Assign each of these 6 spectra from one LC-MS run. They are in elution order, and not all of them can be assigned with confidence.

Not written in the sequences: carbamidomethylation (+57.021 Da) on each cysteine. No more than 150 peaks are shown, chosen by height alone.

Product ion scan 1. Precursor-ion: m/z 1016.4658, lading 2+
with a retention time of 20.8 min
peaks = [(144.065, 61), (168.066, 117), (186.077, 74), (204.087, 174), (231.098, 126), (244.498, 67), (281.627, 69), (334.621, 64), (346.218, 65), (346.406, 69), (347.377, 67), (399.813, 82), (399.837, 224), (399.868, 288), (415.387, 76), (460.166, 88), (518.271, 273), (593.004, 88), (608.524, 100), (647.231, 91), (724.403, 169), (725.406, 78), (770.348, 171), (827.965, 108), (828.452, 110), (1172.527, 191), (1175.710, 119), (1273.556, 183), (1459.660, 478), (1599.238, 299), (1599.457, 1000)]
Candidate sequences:
#1 TENDISVTCGGKHDTNAGR: 0.90
Elemental formula: C79H130N28O33S
Source protein: Voltage-dependent anion-selective channel,putative (G4M1U8)
Location: 33-51
Observed mass: 2030.917 Da
Ion assignments: 518.271 is y5, 770.348 is y7, 1172.527 is y11, 1273.556 is y12, 1459.660 is y14, 231.098 is b2, 460.166 is b4

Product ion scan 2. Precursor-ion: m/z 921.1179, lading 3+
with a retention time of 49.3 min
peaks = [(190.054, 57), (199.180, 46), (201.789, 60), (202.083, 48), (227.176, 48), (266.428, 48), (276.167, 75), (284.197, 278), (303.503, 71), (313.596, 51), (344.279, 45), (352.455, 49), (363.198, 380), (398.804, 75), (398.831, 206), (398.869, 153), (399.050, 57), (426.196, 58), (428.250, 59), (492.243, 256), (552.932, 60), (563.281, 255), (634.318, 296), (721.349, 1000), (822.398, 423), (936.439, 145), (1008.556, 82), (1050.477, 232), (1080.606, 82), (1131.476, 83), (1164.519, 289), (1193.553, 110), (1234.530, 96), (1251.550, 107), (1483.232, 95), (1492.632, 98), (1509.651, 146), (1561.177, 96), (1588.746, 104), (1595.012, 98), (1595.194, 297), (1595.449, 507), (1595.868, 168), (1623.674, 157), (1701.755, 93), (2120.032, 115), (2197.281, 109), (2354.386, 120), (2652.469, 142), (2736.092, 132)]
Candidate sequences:
#1 GIIADQNSLIINGSNSNNNTSAAESTR: 0.99
Elemental formula: C110H185N37O46
Observed mass: 2760.332 Da
Ion assignments: 276.167 is y2, 363.198 is y3, 492.243 is y4, 563.281 is y5, 634.318 is y6, 721.349 is y7, 822.398 is y8, 936.439 is y9, 1050.477 is y10, 1164.519 is y11, 1251.550 is y12, 1509.651 is y15, 1623.674 is y16, 284.197 is b3, 1234.530 is y12-17, 1492.632 is y15-17, 199.180 is int II-28, 202.083 is int NS, 227.176 is int II, 428.250 is int NSLI

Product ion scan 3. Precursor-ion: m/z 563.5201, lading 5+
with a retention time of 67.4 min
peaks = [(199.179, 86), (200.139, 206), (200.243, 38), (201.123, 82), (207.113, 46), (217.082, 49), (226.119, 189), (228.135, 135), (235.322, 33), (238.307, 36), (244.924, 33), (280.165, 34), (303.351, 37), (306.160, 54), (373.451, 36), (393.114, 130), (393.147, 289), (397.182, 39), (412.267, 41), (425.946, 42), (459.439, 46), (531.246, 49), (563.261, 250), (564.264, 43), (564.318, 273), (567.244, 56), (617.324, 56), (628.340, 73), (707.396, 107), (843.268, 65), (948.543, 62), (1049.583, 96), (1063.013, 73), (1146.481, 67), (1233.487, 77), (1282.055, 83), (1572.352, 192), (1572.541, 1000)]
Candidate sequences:
#1 NLSESLPSLKCPVLLITGALASHHKK: 0.60
Observed mass: 2812.564 Da
Ion assignments: 412.267 is y3, 707.396 is y6, 948.543 is y9, 1049.583 is y10, 228.135 is b2, 531.246 is b5, 200.139 is a2

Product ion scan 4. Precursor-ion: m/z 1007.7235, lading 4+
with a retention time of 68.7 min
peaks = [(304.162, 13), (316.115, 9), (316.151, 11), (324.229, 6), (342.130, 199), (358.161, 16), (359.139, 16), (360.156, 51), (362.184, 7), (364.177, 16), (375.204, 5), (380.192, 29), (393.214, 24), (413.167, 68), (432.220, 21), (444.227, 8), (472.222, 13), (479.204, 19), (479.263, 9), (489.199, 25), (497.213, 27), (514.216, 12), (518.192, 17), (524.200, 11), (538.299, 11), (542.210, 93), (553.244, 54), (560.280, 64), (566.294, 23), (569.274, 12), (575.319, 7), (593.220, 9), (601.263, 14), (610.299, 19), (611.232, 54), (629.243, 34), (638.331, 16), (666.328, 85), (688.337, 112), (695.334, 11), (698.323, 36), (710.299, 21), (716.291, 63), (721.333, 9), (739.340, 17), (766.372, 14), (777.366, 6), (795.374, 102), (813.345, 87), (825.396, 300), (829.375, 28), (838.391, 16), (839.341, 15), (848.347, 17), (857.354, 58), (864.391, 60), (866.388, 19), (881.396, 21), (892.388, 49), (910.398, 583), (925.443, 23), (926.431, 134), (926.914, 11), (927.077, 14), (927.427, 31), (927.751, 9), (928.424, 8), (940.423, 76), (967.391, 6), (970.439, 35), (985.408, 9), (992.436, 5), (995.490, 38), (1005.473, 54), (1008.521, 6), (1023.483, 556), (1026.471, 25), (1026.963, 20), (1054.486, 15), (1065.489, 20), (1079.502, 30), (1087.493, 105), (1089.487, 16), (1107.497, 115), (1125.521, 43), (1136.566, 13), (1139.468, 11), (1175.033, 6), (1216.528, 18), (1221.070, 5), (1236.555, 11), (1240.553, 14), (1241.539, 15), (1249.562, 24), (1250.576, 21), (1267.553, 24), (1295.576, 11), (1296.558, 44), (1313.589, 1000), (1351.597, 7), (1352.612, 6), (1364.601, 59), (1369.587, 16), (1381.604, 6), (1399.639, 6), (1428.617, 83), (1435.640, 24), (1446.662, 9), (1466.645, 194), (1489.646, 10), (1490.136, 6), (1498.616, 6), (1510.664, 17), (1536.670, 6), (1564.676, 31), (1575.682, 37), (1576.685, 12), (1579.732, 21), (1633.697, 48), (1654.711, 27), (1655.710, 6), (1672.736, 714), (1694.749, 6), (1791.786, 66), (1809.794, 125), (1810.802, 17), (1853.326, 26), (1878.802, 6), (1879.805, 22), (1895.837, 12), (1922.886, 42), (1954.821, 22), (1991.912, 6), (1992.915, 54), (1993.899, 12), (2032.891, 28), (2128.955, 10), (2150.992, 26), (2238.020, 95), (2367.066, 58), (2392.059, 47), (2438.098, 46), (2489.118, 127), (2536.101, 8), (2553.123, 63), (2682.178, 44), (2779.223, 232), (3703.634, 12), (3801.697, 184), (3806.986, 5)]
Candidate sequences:
#1 LLPPPTCIEDIPEDAESVELHPFDPEFDHQQQER: 0.99
Elemental formula: C177H263N45O61S
Source protein: Putative hsp40, subfamily A, members 1,2,4 (G4V805)
Location: 345-378
Observed mass: 4026.865 Da
Ion assignments: 304.162 is y2, 432.220 is y3, 560.280 is y4, 688.337 is y5, 825.396 is y6, 940.423 is y7, 1087.493 is y8, 1216.528 is y9, 1313.589 is y10, 1428.617 is y11, 1575.682 is y12, 1672.736 is y13, 1809.794 is y14, 1922.886 is y15, 1026.471 is y16^2, 2150.992 is y17, 2238.020 is y18, 2367.066 is y19, 2438.098 is y20, 2553.123 is y21, 2682.178 is y22, 2779.223 is y23, 927.077 is y23^3, 1446.662 is y24^2, 926.914 is y31^4, 3801.697 is y32, 324.229 is b3, 1136.566 is b10, 1295.576 is y10-18, 1296.558 is y10-17, 1654.711 is y13-18, 1791.786 is y14-18, 1175.033 is y19-18^2, 2536.101 is y21-17, 1381.604 is y23-17^2, 316.115 is int EDA, 316.151 is int ESV, 342.130 is int PED, 358.161 is int IED, 359.139 is int PTC, 360.156 is int PFD, 362.184 is int ELH-18, 380.192 is int ELH, 393.214 is int PPPT, 413.167 is int PEDA, 472.222 is int PTCI, 479.263 is int VELH, 489.199 is int FDPE, 497.213 is int HPFD, 518.192 is int CIED, 542.210 is int PEDAE, 553.244 is int PPPTC, 569.274 is int PPTCI, 601.263 is int PTCIE, 629.243 is int PEDAES, 666.328 is int PPPTCI, 698.323 is int PPTCIE, 716.291 is int PTCIED, 1576.685 is y12 isotope, 1655.710 is y13-18 isotope, 1810.802 is y14 isotope

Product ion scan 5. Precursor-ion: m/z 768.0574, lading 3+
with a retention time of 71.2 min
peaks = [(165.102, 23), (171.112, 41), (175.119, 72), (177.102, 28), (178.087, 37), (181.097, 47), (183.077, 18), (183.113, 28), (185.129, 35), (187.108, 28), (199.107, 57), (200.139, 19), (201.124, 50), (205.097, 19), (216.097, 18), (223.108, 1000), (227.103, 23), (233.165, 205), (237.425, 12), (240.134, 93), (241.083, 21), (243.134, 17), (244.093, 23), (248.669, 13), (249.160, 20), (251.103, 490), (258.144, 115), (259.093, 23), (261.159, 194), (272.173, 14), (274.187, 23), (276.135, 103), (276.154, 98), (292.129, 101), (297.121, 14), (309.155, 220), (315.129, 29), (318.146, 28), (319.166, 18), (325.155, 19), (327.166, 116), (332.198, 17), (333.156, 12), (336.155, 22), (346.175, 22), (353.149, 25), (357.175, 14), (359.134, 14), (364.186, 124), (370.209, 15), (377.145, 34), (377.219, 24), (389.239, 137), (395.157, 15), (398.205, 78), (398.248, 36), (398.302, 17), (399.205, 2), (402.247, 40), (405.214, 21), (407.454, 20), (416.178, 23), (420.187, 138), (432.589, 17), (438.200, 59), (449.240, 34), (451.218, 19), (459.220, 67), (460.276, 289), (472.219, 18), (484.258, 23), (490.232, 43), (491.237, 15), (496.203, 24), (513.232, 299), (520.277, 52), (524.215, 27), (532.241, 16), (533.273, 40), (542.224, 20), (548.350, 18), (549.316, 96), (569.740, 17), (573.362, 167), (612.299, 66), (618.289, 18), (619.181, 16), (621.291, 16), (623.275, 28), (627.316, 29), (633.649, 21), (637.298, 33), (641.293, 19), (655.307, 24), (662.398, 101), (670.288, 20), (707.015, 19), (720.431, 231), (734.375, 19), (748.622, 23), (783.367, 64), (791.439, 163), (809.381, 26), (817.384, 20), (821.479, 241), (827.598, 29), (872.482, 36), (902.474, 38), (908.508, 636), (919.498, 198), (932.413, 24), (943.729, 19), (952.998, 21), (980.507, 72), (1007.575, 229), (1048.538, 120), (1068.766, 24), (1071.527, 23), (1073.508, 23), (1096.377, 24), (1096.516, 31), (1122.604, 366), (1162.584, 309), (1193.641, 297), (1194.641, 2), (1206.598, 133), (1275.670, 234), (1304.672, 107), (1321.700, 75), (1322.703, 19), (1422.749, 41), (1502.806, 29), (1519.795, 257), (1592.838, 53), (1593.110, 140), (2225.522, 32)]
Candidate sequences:
#1 SYISGFQPTQADVSTFIALEK: 0.99
Elemental formula: C105H160N24O34
Source protein: Elongation factor 1-beta, putative (A0A3Q0KDY8)
Location: 24-44
Observed mass: 2301.150 Da
Ion assignments: 276.154 is y2, 389.239 is y3, 460.276 is y4, 573.362 is y5, 720.431 is y6, 821.479 is y7, 908.508 is y8, 1007.575 is y9, 1122.604 is y10, 1193.641 is y11, 1321.700 is y12, 1422.749 is y13, 1519.795 is y14, 251.103 is b2, 364.186 is b3, 451.218 is b4, 655.307 is b6, 783.367 is b7, 258.144 is y2-18, 1304.672 is y12-17, 346.175 is b3-18, 490.232 is b5-18, 637.298 is b6-18, 223.108 is a2, 627.316 is a6, 171.112 is int PT-28, 177.102 is int GF-28, 181.097 is int PT-18, 183.113 is int IS-18, 185.129 is int IA, 187.108 is int VS, 199.107 is int PT, 201.124 is int IS, 205.097 is int GF, 233.165 is int FI-28, 243.134 is int LE, 261.159 is int FI, 276.135 is int FQ, 292.129 is int SGF, 309.155 is int QPT-18, 315.129 is int QAD, 318.146 is int STF-18, 327.166 is int QPT, 332.198 is int FIA, 333.156 is int GFQ, 336.155 is int STF, 398.205 is int PTQA, 405.214 is int ISGF, 416.178 is int TQAD, 420.187 is int SGFQ, 449.240 is int STFI, 513.232 is int PTQAD, 612.299 is int PTQADV, 399.205 is int PTQA isotope, 491.237 is b5-18 isotope, 1194.641 is y11 isotope, 1322.703 is y12 isotope

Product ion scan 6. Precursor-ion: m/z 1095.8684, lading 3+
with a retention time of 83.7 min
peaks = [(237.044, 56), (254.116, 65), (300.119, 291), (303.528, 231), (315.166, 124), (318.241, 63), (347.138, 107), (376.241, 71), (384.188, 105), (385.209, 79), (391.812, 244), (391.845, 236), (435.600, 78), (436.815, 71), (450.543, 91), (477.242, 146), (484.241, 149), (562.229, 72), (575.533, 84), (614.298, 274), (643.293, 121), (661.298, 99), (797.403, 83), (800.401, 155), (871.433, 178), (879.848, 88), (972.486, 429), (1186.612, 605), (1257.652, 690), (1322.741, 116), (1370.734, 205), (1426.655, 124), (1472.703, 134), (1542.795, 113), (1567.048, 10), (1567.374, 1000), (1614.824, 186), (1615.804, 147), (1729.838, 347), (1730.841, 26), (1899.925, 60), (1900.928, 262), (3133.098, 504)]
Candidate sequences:
#1 SQVSMGAPSDIALEAVDEDIATLTASVHSASGR: 0.90
Elemental formula: C136H225N39O53S
Observed mass: 3284.583 Da
Ion assignments: 477.242 is y5, 614.298 is y6, 800.401 is y8, 871.433 is y9, 972.486 is y10, 1186.612 is y12, 1257.652 is y13, 1370.734 is y14, 1614.824 is y16, 1729.838 is y17, 1899.925 is y19, 315.166 is b3, 661.298 is b7, 384.188 is b4-18, 643.293 is b7-18, 300.119 is int PSD, 347.138 is int SMGA, 385.209 is int ALEA, 484.241 is int PSDIA, 1730.841 is y17 isotope

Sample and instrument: The specimen is from Schistosoma mansoni. The sample: material: esophageal fragment; time: adult, 45 days after mouse infection. Digestion of the proteins employed trypsin.